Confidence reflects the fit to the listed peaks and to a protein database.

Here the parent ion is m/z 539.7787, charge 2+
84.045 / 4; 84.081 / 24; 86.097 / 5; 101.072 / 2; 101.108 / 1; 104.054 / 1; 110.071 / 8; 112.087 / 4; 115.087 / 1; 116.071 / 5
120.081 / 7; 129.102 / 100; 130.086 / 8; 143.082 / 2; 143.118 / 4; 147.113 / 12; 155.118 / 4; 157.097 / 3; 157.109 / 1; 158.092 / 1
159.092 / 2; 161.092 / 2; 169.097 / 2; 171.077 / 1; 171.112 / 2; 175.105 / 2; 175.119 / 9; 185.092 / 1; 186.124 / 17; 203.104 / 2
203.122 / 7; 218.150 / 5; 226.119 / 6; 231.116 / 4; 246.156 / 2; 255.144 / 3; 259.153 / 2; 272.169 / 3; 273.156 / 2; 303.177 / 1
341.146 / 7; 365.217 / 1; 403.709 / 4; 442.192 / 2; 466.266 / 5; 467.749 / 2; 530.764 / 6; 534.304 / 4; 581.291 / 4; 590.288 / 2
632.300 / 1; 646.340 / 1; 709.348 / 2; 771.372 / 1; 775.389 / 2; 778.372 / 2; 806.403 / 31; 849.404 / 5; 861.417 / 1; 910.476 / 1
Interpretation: SGKPQDTFAK
Probability: 0.99
Lower-ranked matches: none found
Modified residues: none
Theoretical neutral mass: 1077.5455 Da
Share of listed intensity explained: 64%
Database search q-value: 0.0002
From protein: Thioesterase family domain protein (MXAN_0072, Q1DG68)
Location: 107-116
Protein's organism: Myxococcus xanthus
Order not shown by the fragments: S1-G2
Assigned peaks:
84.045 / 4 imm Q-NH3; 84.081 / 24 imm K-NH3; 86.097 / 5 ?; 101.072 / 2 imm Q; 101.108 / 1 imm K; 104.054 / 1 ?; 110.071 / 8 ?; 112.087 / 4 ?; 115.087 / 1 ?; 116.071 / 5 ?
120.081 / 7 imm F; 129.102 / 100 y1-H2O; 130.086 / 8 y1-NH3; 143.082 / 2 ?; 143.118 / 4 ?; 147.113 / 12 y1; 155.118 / 4 ?; 157.097 / 3 ?; 157.109 / 1 ?; 158.092 / 1 ?
159.092 / 2 ?; 161.092 / 2 ?; 169.097 / 2 ?; 171.077 / 1 ?; 171.112 / 2 ?; 175.105 / 2 ?; 175.119 / 9 ?; 185.092 / 1 ?; 186.124 / 17 ?; 203.104 / 2 ?
203.122 / 7 ?; 218.150 / 5 y2; 226.119 / 6 ?; 231.116 / 4 ?; 246.156 / 2 ?; 255.144 / 3 b3-H2O; 259.153 / 2 ?; 272.169 / 3 ?; 273.156 / 2 b3; 303.177 / 1 ?
341.146 / 7 int PQD; 365.217 / 1 y3; 403.709 / 4 y7^2; 442.192 / 2 int PQDT; 466.266 / 5 y4; 467.749 / 2 y8^2; 530.764 / 6 ?; 534.304 / 4 ?; 581.291 / 4 y5; 590.288 / 2 ?
632.300 / 1 ?; 646.340 / 1 ?; 709.348 / 2 y6; 771.372 / 1 ?; 775.389 / 2 ?; 778.372 / 2 ?; 806.403 / 31 y7; 849.404 / 5 ?; 861.417 / 1 b8; 910.476 / 1 ?

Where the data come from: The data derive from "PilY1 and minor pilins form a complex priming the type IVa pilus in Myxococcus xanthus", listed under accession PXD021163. Sample species: Myxococcus xanthus DK 1622. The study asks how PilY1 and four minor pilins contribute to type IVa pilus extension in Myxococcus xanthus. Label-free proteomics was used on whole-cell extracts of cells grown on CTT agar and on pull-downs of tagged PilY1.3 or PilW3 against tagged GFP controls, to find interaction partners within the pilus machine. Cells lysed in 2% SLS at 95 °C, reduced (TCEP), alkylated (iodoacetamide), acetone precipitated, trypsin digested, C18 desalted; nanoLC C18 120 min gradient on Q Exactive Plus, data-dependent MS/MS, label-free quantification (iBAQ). Conditions of this sample: strain: DK1622 derivative. The sample was digested using trypsin.